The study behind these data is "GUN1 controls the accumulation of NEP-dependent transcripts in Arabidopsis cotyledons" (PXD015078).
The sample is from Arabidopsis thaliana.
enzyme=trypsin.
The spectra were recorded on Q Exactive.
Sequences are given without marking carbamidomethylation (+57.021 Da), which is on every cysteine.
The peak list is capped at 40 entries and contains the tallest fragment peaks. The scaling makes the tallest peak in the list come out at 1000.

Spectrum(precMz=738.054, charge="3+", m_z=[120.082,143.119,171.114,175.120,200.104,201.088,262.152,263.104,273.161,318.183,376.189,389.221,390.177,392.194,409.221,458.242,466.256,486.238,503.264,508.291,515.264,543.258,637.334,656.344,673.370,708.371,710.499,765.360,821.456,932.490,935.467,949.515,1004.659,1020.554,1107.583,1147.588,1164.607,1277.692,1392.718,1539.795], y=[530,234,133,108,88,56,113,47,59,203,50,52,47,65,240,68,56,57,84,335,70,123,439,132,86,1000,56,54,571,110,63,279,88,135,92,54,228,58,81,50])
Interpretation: GIFAGNIFDLGSAQLAEVFSR
ID confidence: almost certain
Mods: none | Formula: C101H154N26O30 | Intensity explained: 92% | Cleavages seen: 17 of 20 | Neutral mass: 2211.140 Da | Residues the ladder does not order: G1-I2, G5-I7
Peak labels: y6 708.37 | y7 821.46 | imm(F) 120.08 | y5 637.33 | y4 508.29 | y8 949.52 | y3 409.22 | a2 143.12 | y11 1164.61 | b3 318.18 | y9 1020.55 | b2 171.11 | b7-NH3 656.34 | b6-NH3 543.26 | y2 262.15 | y8-NH3 932.49 | y1 175.12 | y10 1107.58 | int(AQ) 200.10 | b7 673.37 | y13 1392.72 | y3-NH3 392.19 | b9 935.47 | y12 1277.69 | y8-H2O²⁺ 466.26 | int(AE) 201.09 | y11-NH3 1147.59 | b4 389.22 | int(IFD) 376.19 | y14 1539.80 | int(FAGN) 390.18 | int(FD) 263.10